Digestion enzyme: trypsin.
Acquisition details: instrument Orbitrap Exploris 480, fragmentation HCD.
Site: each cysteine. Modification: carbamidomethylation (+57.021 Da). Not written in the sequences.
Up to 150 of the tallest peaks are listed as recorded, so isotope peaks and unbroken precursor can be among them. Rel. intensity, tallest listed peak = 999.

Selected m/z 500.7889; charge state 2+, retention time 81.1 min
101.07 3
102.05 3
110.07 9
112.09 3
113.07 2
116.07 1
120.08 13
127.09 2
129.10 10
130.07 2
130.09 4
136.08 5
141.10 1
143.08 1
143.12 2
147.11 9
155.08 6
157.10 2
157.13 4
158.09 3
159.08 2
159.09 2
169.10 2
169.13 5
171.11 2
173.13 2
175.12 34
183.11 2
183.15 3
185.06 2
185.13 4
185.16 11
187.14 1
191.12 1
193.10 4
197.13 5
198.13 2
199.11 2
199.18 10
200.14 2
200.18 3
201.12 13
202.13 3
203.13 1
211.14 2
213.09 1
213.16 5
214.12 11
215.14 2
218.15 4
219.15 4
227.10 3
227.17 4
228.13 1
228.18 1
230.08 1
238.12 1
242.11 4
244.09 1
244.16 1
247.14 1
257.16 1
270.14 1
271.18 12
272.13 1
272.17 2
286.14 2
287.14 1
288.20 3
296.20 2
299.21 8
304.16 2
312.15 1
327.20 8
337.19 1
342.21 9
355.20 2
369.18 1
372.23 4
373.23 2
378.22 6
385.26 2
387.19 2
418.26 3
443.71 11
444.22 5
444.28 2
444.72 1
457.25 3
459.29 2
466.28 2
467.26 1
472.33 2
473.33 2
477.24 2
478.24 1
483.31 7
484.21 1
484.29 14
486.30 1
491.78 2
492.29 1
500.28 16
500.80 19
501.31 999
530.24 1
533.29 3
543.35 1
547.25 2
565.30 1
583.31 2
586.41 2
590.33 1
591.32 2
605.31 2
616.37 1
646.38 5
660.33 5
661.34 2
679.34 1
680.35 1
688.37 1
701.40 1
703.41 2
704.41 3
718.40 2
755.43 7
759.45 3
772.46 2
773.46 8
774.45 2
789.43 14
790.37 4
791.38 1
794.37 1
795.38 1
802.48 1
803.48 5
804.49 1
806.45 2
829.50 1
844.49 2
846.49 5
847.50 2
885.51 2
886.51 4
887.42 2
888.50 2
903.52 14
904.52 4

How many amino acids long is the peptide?
It has 10 residues.

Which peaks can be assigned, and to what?
147.11	y1 +K
218.15	y2 +A
418.26	y4 +SI
533.29	y5 +D
646.38	y6 +L
846.49	y8 +SL
903.52	y9 +G
155.08	b2 +PG
242.11	b3 +S
355.20	b4 +L
583.31	b6 +LD
129.10	y1-H2O
130.09	y1-NH3
200.14	y2-H2O
201.12	y2-NH3
885.51	y9-H2O
337.19	b4-H2O
565.30	b6-H2O
127.09	a2
214.12	a3
327.20	a4
491.78	prec-H2O++
387.19	DSIA internal
202.13	y2-NH3 isotope
203.13	y2-NH3 2nd isotope
847.50	y8 isotope
904.52	y9 isotope

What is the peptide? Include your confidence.
PGSLLDSIAK (0.99)

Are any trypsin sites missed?
No.

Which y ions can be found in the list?
y1, y2, y4, y5, y6, y8 and y9.

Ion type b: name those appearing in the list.
b2, b3, b4 and b6.